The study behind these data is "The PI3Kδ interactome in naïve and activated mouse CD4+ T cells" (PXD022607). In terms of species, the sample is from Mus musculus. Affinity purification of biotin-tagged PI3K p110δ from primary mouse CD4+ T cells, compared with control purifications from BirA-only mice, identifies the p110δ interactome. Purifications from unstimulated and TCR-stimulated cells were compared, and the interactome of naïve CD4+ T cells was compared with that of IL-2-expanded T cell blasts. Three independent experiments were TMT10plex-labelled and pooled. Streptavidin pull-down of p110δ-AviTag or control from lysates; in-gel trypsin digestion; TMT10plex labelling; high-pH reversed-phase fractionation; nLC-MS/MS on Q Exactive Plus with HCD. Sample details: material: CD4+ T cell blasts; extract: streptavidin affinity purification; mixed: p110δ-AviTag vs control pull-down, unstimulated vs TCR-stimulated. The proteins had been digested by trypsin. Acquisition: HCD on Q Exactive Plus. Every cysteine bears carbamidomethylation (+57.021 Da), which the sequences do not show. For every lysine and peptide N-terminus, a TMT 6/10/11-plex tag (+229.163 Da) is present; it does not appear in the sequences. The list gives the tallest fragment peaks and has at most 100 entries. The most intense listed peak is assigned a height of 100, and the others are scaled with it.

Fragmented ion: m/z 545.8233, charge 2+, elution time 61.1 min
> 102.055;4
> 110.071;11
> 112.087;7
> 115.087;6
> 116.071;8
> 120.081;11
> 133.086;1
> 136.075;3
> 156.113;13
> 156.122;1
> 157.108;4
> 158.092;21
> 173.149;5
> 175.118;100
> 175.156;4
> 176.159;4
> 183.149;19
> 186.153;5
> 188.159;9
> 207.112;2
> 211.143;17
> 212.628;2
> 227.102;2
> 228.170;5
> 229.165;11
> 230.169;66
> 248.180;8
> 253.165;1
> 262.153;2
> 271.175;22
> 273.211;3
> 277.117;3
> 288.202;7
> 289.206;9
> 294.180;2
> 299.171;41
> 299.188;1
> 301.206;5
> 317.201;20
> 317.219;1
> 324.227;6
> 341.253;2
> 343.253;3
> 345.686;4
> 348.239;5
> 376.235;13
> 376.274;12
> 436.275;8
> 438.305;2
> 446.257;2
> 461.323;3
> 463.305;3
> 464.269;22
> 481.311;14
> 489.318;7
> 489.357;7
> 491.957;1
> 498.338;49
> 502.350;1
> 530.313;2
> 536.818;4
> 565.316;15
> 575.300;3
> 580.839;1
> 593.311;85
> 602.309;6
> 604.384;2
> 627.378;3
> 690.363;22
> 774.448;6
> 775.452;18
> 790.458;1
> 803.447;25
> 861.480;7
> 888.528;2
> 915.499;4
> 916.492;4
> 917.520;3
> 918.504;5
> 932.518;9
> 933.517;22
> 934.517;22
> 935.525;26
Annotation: 175.118 -> y1 +R | 288.202 -> y2 +L | 498.338 -> y4 +PI | 627.378 -> y5 +E | 774.448 -> y6 +F | 317.201 -> b1 +S | 464.269 -> b2 +F | 593.311 -> b3 +E | 690.363 -> b4 +P | 803.447 -> b5 +I | 157.108 -> y1-H2O | 158.092 -> y1-NH3 | 271.175 -> y2-NH3 | 481.311 -> y4-NH3 | 446.257 -> b2-H2O | 575.300 -> b3-H2O | 289.206 -> a1 | 436.275 -> a2 | 565.316 -> a3 | 775.452 -> a5 | 536.818 -> precursor-H2O²⁺ | 183.149 -> internal-PI-CO | 211.143 -> internal-PI | 227.102 -> internal-EP | 277.117 -> internal-FE | 324.227 -> internal-PIL | 102.055 -> Imm-E | 112.087 -> Imm-R-NH3 | 120.081 -> Imm-F | 230.169 -> cleaved tag
Interpretation: SFEPILR
Assignment confidence: 0.99
Modifications: only the fixed ones
Elemental formula: C48[13C]4H84N11[15N]O13
Calculated mass: 1089.6385 Da
Mass error: -5.9 ppm
Matched intensity: 64%
Bond coverage: 6 of 6
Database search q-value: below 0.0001
Protein: Protein zer-1 homolog (Zer1, Q80ZJ6)
Protein positions: 695-701
Protein's organism: Mus musculus
Order taken from the database: none